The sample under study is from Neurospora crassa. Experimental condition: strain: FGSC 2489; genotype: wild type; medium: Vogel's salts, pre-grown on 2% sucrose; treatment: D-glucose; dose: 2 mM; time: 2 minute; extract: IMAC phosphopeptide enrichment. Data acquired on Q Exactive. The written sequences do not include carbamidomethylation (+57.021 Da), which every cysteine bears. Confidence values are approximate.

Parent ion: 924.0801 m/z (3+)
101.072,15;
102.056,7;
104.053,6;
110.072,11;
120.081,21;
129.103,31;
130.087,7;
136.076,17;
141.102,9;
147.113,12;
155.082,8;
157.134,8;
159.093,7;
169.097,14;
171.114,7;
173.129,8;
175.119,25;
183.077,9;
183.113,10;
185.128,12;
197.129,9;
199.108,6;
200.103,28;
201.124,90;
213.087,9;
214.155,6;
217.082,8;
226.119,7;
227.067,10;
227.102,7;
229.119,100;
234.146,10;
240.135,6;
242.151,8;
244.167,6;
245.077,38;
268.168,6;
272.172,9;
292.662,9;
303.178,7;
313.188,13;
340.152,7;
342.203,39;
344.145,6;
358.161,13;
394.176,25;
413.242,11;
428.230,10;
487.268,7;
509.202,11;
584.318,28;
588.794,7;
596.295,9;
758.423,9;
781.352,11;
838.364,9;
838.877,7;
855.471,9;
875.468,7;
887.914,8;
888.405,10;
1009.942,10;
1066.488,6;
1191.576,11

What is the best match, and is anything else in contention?
DLIAQIDEVNAS(ph)DDGVREQLDCSK, 0.99

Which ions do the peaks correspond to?
ion	m/z
b2	229.119
a2	201.124
b3	342.203
int. DE	245.077
y1-H2O	129.103
int. AQ	200.103
y3	394.176
imm(Q)	101.072
int. IAQ	313.188
int. IDE	358.161
y1	147.113
int. IA	185.128
b4	413.242
y10	1191.576
y14-H3PO4²⁺	781.352
y4	509.202
y2	234.146
y18-H3PO4²⁺	1009.942
y16-H3PO4²⁺ M+1	888.405
int. DE-H2O	227.067
int. DGVR	428.230
y10²⁺	596.295
int. DE-CO	217.082
y16-H3PO4²⁺	887.914
int. IA-CO	157.134
int. QI	242.151
y1-NH3	130.087
int. IDE-H2O	340.152
imm(E)	102.056
int. DEV	344.145
int. QI-CO	214.155

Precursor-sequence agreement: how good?
Theoretical m/z = 924.0794, thus error = +0.7 ppm.